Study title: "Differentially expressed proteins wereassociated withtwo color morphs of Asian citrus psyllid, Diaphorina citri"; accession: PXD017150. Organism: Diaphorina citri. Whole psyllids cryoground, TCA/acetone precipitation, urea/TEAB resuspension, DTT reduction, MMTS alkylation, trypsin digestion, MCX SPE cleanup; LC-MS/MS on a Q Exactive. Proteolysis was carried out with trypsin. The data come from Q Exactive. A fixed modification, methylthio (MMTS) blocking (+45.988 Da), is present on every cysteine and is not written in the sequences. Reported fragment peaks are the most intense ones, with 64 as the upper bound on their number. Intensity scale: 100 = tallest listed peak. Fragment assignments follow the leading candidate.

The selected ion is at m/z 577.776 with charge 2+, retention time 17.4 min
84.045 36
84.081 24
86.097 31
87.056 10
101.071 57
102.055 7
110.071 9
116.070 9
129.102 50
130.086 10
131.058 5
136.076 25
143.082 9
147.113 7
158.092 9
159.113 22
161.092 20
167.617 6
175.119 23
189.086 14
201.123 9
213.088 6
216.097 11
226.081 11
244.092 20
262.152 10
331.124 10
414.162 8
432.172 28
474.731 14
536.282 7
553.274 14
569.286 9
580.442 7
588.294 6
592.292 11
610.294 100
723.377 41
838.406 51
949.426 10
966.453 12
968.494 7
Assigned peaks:
* 175.119 = y1
* 262.152 = y2
* 553.274 = y5
* 610.294 = y6
* 723.377 = y7
* 838.406 = y8
* 966.453 = y9
* 189.086 = b2
* 432.172 = b4
* 158.092 = y1-17
* 949.426 = y9-17
* 474.731 = y9-18^2+
* 414.162 = b4-18
* 161.092 = a2
* 216.097 = SQ internal
* 244.092 = QD internal
* 331.124 = SQD internal
* 84.045 = imm(Q-17)
* 86.097 = imm(L/I)
* 101.071 = imm(Q)
* 136.076 = imm(Y)
Candidates, best first:
1. TSQDIGGYASR (confidence 99%)
PTMs: none; Elemental formula: C47H75N15O19; Matched intensity: 69%; Bond coverage: 7 of 10; From protein: LOW QUALITY PROTEIN: microtubule-actin cross-linking factor 1, isoforms 1/2/3/5 (LOC103512109, A0A3Q0J321); Location: 5127-5137; Observed mass: 1153.537 Da; Order not fixed by the main ion series: T1-S2, G7-A9